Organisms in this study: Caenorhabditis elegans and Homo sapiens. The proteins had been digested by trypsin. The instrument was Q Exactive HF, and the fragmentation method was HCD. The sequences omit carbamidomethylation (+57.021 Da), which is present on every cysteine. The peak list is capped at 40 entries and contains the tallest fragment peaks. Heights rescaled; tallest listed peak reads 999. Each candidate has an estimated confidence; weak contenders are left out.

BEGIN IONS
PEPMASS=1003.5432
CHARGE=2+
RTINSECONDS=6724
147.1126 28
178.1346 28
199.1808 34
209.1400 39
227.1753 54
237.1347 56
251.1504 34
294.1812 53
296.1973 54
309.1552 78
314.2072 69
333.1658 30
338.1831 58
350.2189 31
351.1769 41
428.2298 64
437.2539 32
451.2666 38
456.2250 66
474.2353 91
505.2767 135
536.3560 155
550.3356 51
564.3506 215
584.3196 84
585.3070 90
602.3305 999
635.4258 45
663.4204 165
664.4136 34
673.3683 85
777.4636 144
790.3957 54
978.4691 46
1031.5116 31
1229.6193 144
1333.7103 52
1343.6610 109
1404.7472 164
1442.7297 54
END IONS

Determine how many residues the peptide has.
It has 19 residues.

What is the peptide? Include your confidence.
ILSLHVNPTGETAAPPNFK [99%]

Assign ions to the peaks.
147.11 (y1) | 199.18 (a2) | 209.14 (internal-HV-CO) | 227.18 (b2) | 237.13 (internal-HV) | 251.15 (internal-LH) | 294.18 (y2) | 296.20 (b3-H2O) | 309.16 (internal-PPN) | 314.21 (b3) | 338.18 (internal-SLH) | 350.22 (internal-LHV) | 351.18 (internal-HVN) | 437.25 (internal-SLHV) | 451.27 (internal-LSLH) | 456.23 (internal-PPNF) | 505.28 (y4) | 536.36 (a5) | 564.35 (b5) | 585.31 (y5-NH3) | 602.33 (y5) | 635.43 (a6) | 663.42 (b6) | 673.37 (y6) | 777.46 (b7) | 790.40 (y15++) | 1031.51 (y10) | 1229.62 (y12) | 1333.71 (b13) | 1343.66 (y13) | 1404.75 (b14) | 1442.73 (y14)

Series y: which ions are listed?
y1, y2, y4, y5, y6, y10, y12, y13, y14 and y15.

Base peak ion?
The ion y5 gives the peak at m/z 602.3305; it corresponds to the last 5 residues (PPNFK), charge 1+.

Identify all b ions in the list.
b2, b3, b5, b6, b7, b13 and b14.

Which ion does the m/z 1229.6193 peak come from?
The peak at m/z 1229.6193 comes from y12, that is, the last 12 residues (PTGETAAPPNFK), charge 1+.